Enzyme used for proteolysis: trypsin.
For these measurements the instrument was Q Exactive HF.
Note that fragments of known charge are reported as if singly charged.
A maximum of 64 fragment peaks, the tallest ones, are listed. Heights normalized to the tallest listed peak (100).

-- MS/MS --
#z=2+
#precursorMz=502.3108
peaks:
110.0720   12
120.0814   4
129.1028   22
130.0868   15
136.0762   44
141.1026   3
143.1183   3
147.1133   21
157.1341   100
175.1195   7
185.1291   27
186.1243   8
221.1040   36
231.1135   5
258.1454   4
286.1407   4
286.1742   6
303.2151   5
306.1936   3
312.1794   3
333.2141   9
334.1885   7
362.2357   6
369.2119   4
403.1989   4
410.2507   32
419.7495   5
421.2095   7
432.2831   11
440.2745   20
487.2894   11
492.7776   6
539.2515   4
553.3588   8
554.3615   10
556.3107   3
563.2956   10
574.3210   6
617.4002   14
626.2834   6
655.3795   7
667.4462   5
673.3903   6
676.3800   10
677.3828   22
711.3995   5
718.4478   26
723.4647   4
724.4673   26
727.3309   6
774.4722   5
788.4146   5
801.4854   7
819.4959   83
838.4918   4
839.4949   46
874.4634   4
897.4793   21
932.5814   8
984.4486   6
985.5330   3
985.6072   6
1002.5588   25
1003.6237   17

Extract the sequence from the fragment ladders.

With m/z 502.3108 and charge 2+, the precursor has a neutral mass of 1002.607 Da.

y ladder, read from the C-terminal end, beginning with water plus a proton (19.018):
y1 147.1133: +128.0955 = K
y3 333.2141: +186.1008 = a gap that could be S + V
y4 432.2831: +99.0690 = V
y5 617.4002: +185.1171 = K(+57.02)
y6 718.4478: +101.0476 = T
y7 819.4959: +101.0481 = T
y8 932.5814: +113.0855 = L/I
Difference between MH+ and the last y ion: 71.03 = A

The b series is read from the N-terminus and starts from a proton (1.007):
b2 185.1291: +184.1218 = a gap that could be A + L/I
b3 286.1742: +101.0451 = T

Reading, N- to C-terminus: ALTTK[Carbamidomethyl]V[186.1008]K (unresolved stretches are given as masses). L = Leu or Ile.

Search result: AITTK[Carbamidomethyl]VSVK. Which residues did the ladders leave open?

SV weighs 186.100, for the gap of 186.1008.
Whole peptide: calculated 1002.607 Da, measured 1002.607.

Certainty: good
Explained peaks: 147.1133 -> y1 +K; 333.2141 -> y3 +SV; 432.2831 -> y4 +V; 617.4002 -> y5 +K[Carbamidomethyl]; 718.4478 -> y6 +T; 819.4959 -> y7 +T; 410.2507 -> y7^2; 932.5814 -> y8 +I; 185.1291 -> b2 +AI; 286.1742 -> b3 +T; 129.1028 -> y1-H2O; 130.0868 -> y1-NH3; 801.4854 -> y7-H2O; 369.2119 -> b4-H2O; 839.4949 -> b8-H2O; 157.1341 -> a2; 1003.6237 -> prec; 487.2894 -> TTK[Carbamidomethyl]V internal